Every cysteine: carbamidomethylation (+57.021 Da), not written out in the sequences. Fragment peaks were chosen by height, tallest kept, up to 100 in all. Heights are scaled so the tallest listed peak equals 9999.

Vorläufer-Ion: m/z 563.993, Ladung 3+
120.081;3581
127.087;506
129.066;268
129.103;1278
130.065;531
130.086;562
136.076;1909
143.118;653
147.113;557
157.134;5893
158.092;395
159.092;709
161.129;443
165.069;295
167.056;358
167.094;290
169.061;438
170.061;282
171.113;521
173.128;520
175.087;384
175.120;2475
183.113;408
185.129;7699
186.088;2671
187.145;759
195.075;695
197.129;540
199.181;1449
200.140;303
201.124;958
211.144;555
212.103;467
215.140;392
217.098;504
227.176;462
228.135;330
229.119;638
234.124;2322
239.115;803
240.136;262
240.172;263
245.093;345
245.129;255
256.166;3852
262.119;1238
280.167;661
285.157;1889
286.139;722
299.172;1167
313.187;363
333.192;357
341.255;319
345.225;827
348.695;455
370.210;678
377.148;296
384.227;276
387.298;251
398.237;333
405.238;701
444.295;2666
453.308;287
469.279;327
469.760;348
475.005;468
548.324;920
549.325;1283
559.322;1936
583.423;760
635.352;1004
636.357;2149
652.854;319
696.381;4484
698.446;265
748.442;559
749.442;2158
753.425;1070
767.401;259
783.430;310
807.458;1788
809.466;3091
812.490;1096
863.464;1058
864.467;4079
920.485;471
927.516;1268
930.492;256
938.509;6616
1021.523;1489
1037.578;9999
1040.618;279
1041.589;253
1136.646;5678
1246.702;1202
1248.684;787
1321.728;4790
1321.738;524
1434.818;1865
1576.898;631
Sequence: IAALGQVVELHDVGLR 99%
Monoisotopic mass: 1688.9574 Da
Matched intensity: 60%
Bond coverage: 13 of 15
Source protein: 2-octaprenyl-6-methoxyphenyl hydroxylase (ubiH, A0A7H8UD48)
Species: Enterobacter cloacae
Precursor neutral mass: 1688.957 Da
Order taken from the database: G5-Q6, G14-L15
Peak identities: 143.118 [internal LG-CO] | 157.134 [a2] | 158.092 [y1-NH3] | 171.113 [internal LG] | 175.120 [y1] | 185.129 [b2] | 186.088 [internal GQ] | 200.140 [internal QV-CO] | 201.124 [internal VE-CO] | 228.135 [internal QV] | 229.119 [internal VE] | 256.166 [b3] | 280.167 [y5++] | 285.157 [internal GQV] | 299.172 [internal LGQ] | 313.187 [internal AALG] | 345.225 [y3] | 348.695 [y6++] | 370.210 [internal ALGQ] | 384.227 [internal GQVV] | 405.238 [y7++] | 444.295 [y4] | 469.760 [y8++] | 559.322 [y5] | 652.854 [y12-NH3++] | 696.381 [y6] | 753.425 [y14++] | 809.466 [y7] | 938.509 [y8] | 1037.578 [y9] | 1136.646 [y10] | 1321.728 [y12] | 1434.818 [y13] | 1576.898 [y15]

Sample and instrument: Sample organism: Enterobacter cloacae. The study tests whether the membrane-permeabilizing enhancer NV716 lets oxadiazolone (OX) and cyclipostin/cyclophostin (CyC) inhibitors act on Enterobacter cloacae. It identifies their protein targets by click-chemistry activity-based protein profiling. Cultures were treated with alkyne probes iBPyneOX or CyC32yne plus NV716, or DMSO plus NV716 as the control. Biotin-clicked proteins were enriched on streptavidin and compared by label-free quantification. Sample details: strain: ATCC 23355; material: cell lysate; extract: streptavidin enrichment of click-labelled proteins. Protease used: trypsin. Instrument = Q Exactive Plus. Fragments with a clear isotope pattern were recalculated as singly charged ions.